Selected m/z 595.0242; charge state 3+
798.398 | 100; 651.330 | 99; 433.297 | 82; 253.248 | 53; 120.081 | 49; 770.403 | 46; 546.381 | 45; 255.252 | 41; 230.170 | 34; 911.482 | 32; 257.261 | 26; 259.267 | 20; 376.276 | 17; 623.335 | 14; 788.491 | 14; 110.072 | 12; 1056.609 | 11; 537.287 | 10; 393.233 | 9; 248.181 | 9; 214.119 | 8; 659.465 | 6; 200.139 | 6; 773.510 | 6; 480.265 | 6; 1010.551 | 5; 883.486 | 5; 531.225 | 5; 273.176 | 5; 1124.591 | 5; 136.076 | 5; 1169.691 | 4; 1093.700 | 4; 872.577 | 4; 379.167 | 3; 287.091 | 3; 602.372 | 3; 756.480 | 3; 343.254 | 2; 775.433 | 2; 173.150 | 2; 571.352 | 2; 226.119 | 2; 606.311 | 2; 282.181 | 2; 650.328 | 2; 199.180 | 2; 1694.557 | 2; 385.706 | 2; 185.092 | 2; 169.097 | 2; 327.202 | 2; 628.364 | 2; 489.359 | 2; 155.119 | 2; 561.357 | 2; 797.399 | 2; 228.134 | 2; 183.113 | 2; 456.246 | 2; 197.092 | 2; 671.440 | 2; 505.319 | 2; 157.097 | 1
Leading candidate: (tmt)-YSGNFIVNLLGK(tmt) - very strong, 99%
PTMs: a TMT 6/10/11-plex tag on the N-terminus and a TMT 6/10/11-plex tag on K12 | Monoisotopic mass: 1782.0446 Da | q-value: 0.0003 | Taxon: Pisum sativum | Neutral mass: 1782.051 Da | Order not shown by the fragments: none
Labelled peaks: immonium F (120.081), immonium Y (136.076), int NL-CO (200.139), int VN (214.119), int NL (228.134), intact tag (230.170), int IVN (327.202), y1 (376.276), b1 (393.233), y2 (433.297), b2 (480.265), b3 (537.287), y3 (546.381), a4 (623.335), b4 (651.330), y4 (659.465), y5-NH3 (756.480), a5 (770.403), y5 (773.510), b5 (798.398), y6 (872.577), a6 (883.486), b6 (911.482), b7 (1010.551), b8 (1124.591)

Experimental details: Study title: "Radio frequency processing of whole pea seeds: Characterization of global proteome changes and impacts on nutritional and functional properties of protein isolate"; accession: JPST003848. Biological source: Lathyrus oleraceus subsp. oleraceus. Recorded for this sample: material: seed protein isolate. Protease for the digest: trypsin. Spectra were acquired on Q Exactive.